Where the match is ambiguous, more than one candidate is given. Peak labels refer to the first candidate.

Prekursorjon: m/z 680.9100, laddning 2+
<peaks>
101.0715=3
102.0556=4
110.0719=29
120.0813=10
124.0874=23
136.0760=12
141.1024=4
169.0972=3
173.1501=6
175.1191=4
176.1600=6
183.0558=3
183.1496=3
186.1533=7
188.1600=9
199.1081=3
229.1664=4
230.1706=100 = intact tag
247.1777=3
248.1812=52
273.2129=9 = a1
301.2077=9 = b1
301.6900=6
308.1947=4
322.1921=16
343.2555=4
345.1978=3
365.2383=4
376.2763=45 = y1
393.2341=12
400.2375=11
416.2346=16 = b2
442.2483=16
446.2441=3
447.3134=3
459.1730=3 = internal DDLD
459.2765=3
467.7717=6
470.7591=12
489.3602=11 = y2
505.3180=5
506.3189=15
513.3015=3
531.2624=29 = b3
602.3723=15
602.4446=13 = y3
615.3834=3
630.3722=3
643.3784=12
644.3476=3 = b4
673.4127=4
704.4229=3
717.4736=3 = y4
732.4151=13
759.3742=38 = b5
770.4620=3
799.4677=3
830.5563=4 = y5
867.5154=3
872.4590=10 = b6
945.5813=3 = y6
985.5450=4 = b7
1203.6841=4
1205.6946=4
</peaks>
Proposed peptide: (tmt)-ADDLDLLK(tmt)
Conf.: secure, 99%
Chemical formula: C55[13C]8H107N11[15N]2O19; Precursor mass error: +2.9 ppm; Share of listed intensity explained: 44%; Bond coverage: 7 of 7; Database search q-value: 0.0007; Protein's organism: Mus musculus

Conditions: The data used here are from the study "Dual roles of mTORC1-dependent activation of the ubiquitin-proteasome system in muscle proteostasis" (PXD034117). Organism(s): Mus musculus. Conditions of this sample: material: skeletal muscle. Digestion: trypsin. Data acquired on Q Exactive HF.